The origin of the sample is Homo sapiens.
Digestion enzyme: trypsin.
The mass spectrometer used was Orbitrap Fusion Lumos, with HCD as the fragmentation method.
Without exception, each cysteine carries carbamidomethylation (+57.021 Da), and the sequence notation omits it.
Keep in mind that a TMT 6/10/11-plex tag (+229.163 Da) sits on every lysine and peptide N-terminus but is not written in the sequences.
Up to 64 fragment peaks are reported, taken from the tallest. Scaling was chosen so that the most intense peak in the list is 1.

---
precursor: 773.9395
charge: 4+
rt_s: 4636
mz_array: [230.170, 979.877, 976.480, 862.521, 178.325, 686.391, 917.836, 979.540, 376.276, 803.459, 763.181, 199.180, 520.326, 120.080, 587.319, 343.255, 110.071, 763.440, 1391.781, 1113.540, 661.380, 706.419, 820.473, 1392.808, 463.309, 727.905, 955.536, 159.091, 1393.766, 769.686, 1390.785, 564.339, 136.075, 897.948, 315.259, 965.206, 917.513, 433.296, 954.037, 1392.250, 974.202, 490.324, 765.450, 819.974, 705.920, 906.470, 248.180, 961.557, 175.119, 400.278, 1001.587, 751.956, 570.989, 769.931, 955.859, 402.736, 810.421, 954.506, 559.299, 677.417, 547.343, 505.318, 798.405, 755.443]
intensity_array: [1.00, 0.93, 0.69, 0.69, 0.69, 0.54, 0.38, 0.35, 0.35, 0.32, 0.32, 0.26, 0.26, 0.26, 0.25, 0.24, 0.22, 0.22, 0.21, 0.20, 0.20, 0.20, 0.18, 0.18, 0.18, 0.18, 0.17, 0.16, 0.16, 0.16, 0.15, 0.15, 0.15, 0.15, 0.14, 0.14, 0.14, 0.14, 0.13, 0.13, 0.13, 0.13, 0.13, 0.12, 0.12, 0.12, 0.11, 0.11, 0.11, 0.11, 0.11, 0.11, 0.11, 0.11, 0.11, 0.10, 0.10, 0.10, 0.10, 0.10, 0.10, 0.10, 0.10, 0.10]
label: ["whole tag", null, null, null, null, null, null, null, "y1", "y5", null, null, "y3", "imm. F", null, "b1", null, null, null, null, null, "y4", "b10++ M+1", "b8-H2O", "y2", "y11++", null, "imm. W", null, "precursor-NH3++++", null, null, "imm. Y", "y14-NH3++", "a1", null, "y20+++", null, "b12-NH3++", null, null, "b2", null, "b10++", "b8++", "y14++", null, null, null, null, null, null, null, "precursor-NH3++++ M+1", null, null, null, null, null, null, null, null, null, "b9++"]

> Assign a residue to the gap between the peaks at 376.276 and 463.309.
Taking the difference yields 87.033, in agreement with serine (S), residue mass 87.032.

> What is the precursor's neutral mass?
3091.729 Da, from (m/z − 1.00728) × 4.

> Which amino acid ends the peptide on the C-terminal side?
Lysine, symbol K.

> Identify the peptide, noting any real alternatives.
IFSAYIKEVEERPAPTPWGSK [almost certain]

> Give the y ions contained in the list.
y1, y2, y3, y4, y5, y11, y14 and y20.

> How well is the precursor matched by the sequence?
The theoretical m/z is 773.9401, which gives an error of -0.8 ppm.

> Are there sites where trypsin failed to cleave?
1, after K7.